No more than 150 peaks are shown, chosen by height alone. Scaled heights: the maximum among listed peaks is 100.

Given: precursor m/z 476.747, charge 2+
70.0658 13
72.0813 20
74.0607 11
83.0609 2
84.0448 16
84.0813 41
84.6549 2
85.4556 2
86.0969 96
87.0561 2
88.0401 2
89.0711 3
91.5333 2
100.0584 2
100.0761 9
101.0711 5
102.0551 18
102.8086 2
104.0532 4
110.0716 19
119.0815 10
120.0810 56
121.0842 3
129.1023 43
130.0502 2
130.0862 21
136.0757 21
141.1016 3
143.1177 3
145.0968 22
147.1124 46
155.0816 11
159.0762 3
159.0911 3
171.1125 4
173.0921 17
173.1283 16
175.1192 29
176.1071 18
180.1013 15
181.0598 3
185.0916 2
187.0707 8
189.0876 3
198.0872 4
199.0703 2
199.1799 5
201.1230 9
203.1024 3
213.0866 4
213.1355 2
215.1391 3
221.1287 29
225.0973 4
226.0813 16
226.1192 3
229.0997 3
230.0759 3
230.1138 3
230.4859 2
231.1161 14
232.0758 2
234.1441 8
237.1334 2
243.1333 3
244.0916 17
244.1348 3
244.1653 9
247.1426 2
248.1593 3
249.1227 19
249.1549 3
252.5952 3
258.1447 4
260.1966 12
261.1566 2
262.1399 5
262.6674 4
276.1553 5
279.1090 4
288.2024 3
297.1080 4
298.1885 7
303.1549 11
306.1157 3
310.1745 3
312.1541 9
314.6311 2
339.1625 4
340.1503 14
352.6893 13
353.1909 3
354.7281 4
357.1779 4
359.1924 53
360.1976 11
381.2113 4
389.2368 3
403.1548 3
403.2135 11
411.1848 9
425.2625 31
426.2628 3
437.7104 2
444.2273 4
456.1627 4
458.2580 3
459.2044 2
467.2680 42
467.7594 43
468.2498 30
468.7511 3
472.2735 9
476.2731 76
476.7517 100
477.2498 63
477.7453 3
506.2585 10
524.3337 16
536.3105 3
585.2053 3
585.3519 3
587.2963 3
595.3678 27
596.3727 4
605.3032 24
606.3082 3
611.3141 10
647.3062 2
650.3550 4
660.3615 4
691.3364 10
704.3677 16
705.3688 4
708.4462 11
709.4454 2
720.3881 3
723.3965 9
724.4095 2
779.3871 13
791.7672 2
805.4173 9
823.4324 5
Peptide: FTVHSFSK (confidence 99%)
Explained intensity: 25%
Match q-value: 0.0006
Protein's organism: Psylliodes chrysocephalus
Stretches of unproven order: H4-S5
Ion assignments:
imm. V 72.0813
imm. T 74.0607
imm. K-NH3 84.0813
imm. H 110.0716
imm. F 120.0810
imm. F isotope 121.0842
y1-H2O 129.1023
y1-NH3 130.0862
y1 147.1124
a2 221.1287
y2 234.1441
b2 249.1227
y5++ 303.1549
y6++ 352.6893
y6++ isotope 353.1909
y3 381.2113
y7++ 403.2135
y5-H2O 587.2963
y5 605.3032
y5 isotope 606.3082
y6 704.3677
y6 isotope 705.3688
y7 805.4173

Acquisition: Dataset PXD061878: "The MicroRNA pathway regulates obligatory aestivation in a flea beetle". The sample analysed here came from Psylliodes chrysocephalus. Digested with trypsin. The measurements used Q Exactive as the mass spectrometer and HCD for fragmentation.